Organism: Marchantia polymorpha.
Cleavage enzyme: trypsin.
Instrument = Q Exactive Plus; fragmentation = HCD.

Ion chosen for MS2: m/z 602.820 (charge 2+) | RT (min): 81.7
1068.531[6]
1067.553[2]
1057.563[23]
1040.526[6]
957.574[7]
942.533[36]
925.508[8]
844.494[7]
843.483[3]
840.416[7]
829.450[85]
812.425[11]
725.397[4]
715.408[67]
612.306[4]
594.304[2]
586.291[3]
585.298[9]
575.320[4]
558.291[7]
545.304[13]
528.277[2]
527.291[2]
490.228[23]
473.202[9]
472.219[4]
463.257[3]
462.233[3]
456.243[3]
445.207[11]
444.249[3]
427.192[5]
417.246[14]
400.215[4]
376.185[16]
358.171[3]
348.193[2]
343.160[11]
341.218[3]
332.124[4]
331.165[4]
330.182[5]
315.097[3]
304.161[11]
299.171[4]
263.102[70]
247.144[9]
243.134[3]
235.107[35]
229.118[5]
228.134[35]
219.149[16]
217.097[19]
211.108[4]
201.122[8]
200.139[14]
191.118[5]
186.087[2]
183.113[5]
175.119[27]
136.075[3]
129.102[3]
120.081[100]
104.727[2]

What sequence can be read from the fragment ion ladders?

The neutral mass is 1203.625 Da for the 2+ precursor at m/z 602.820.

y ions in order from the C-terminus, measured from water plus a proton (19.018):
y1 175.119: +156.101 = R
y2 304.161: +129.042 = E
y3 417.246: +113.085 = L/I
y4 545.304: +128.058 = Q
y6 715.408: +170.104 = a mass that would fit A + V, or G + L/I
y7 829.450: +114.042 = N
y8 942.533: +113.083 = L/I
y9 1057.563: +115.030 = D
Subtracting the last y ion from MH+: 147.07 = F

b series, N-terminal end first, starting from the mass of a proton (1.007):
b2 263.102: +262.095 = a mass that would fit D + F, or M + M
b3 376.185: +113.083 = L/I
b4 490.228: +114.043 = N

Together the steps give FDLN[170.104 Da]QLER, with each open stretch written as its mass. L is written for L/I.

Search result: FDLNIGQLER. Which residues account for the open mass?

The gap of 170.104 is IG, calculated 170.106.
Calculated mass 1203.625 Da; observed 1203.625 Da.

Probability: 0.99
Annotated peaks:
120.081,immonium F
829.450,y7
263.102,b2
715.408,y6
942.533,y8
235.107,a2
228.134,internal LN
175.119,y1
490.228,b4
1057.563,y9
376.185,b3
200.139,internal LN-CO
417.246,y3
545.304,y4
304.161,y2
812.425,y7-NH3
343.160,internal DLN
473.202,b4-NH3
585.298,b5-H2O
201.122,internal DL-CO
925.508,y8-NH3
1040.526,y9-NH3
229.118,internal DL
400.215,y3-NH3
472.219,b4-H2O
299.171,internal IGQ
358.171,b3-H2O
462.233,a4
586.291,b5-NH3
463.257,y8-NH3++
456.243,internal DLNI
243.134,internal LE
341.218,internal LNI
186.087,internal GQ
594.304,p-NH3++
348.193,a3
528.277,y4-NH3
527.291,y4-H2O